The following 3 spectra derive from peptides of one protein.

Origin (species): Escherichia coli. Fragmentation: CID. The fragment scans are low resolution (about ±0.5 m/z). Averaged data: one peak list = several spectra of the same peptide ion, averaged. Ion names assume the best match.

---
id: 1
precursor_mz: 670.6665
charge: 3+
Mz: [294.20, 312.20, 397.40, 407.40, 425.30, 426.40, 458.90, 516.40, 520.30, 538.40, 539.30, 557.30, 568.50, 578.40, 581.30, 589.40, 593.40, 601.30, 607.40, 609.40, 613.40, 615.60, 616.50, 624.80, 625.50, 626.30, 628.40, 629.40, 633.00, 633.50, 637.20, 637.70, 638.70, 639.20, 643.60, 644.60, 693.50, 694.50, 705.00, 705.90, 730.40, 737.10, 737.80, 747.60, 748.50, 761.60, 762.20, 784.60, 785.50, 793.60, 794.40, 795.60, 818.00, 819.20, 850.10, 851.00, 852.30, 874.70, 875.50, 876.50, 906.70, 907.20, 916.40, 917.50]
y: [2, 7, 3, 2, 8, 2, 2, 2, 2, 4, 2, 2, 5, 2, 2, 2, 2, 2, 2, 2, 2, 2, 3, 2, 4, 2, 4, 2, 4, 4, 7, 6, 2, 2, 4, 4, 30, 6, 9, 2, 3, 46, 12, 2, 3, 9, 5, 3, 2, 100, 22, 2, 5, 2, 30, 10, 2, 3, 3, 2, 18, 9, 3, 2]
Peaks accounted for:
- 916.40: y7+
- 693.50: y12++
- 737.10: y13++ +S
- 793.60: y14++ +I
- 850.10: y15++ +I
- 906.70: y16++ +L
- 312.20: b3+ +TPL
- 425.30: b4+ +I
- 538.40: b5+ +I
- 625.50: b6+ +S
- 294.20: b3-H2O+
- 761.60: b8-H2O+
- 426.40: b4+ isotope
- 917.50: y7+ isotope
Top candidate: TPLIISGPAEDSSEM(ox)YKR
Chance of being right: 0.99

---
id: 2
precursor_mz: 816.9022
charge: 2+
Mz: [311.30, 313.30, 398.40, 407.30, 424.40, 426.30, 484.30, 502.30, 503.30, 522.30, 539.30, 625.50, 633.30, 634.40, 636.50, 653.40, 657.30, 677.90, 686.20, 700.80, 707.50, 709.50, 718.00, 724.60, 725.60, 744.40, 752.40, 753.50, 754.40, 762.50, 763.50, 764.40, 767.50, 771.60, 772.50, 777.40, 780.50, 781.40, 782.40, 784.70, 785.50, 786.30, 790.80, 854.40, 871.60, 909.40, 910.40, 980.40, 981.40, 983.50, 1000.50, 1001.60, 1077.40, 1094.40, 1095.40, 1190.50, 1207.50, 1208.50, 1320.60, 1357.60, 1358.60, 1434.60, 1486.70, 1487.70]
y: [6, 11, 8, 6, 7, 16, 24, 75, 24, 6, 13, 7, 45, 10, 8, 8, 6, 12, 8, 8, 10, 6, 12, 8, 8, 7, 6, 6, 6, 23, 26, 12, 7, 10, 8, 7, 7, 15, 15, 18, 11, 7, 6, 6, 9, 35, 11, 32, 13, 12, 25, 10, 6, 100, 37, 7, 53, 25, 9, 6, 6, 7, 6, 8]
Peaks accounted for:
- 407.30: y3+ +MEK
- 633.30: y5+ +PE
- 762.50: y6+ +E
- 909.40: y7+ +M(ox)
- 980.40: y8+ +A
- 1094.40: y9+ +N
- 1207.50: y10+ +I
- 1320.60: y11+ +I
- 1434.60: y12+ +N
- 718.00: y12++
- 767.50: y13++ +V
- 313.30: b3+ +VVN
- 426.30: b4+ +I
- 539.30: b5+ +I
- 653.40: b6+ +N
- 871.60: b8+ +AM(ox)
- 1000.50: b9+ +E
- 1357.60: b12+ +PEM
- 1486.70: b13+ +E
- 744.40: y6-H2O+
- 1077.40: y9-NH3+
- 1190.50: y10-NH3+
- 522.30: b5-NH3+
- 636.50: b6-NH3+
- 707.50: b7-NH3+
- 854.40: b8-NH3+
- 983.50: b9-NH3+
- 625.50: a6+
- 634.40: y5+ isotope
- 910.40: y7+ isotope
- 981.40: y8+ isotope
- 1001.60: b9+ isotope
- 1095.40: y9+ isotope
- 1208.50: y10+ isotope
- 1358.60: b12+ isotope
Top candidate: VVNIINAM(ox)EPEMEK
Chance of being right: 0.99

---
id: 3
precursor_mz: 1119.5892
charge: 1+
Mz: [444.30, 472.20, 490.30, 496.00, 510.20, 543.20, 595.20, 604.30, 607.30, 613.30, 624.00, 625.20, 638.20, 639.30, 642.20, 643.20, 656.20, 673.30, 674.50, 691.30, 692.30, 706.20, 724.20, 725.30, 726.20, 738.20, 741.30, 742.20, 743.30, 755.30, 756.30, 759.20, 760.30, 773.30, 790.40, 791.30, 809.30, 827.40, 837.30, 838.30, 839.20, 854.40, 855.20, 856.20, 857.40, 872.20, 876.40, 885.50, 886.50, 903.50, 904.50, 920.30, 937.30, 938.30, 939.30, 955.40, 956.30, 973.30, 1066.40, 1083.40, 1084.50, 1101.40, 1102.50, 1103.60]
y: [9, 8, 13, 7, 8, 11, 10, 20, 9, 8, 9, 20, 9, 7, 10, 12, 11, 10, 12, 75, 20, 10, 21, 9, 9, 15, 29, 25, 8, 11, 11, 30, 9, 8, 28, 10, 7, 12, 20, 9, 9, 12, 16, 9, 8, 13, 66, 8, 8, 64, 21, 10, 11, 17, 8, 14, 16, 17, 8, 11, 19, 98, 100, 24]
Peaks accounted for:
- 490.30: y4+
- 604.30: y5+ +N
- 691.30: y6+ +S
- 790.40: y7+ +V
- 903.50: y8+ +L
- 759.20: b7+
- 472.20: y4-H2O+
- 673.30: y6-H2O+
- 885.50: y8-H2O+
- 741.30: b7-H2O+
- 854.40: b8-H2O+
- 955.40: b9-H2O+
- 1101.40: prec-H2O+
- 1102.50: prec-NH3+
- 692.30: y6+ isotope
- 760.30: b7+ isotope
- 791.30: y7+ isotope
- 904.50: y8+ isotope
Top candidate: SELVSNELTK
Chance of being right: 0.99

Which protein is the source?
Protein translocase subunit SecA (secA, P10408).

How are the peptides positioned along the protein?
VVNIINAMEPEMEK (24-37), TPLIISGPAEDSSEMYKR (221-238), SELVSNELTK (462-471).

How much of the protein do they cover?
The coverage comes to 42 of 901 residues, or 5%.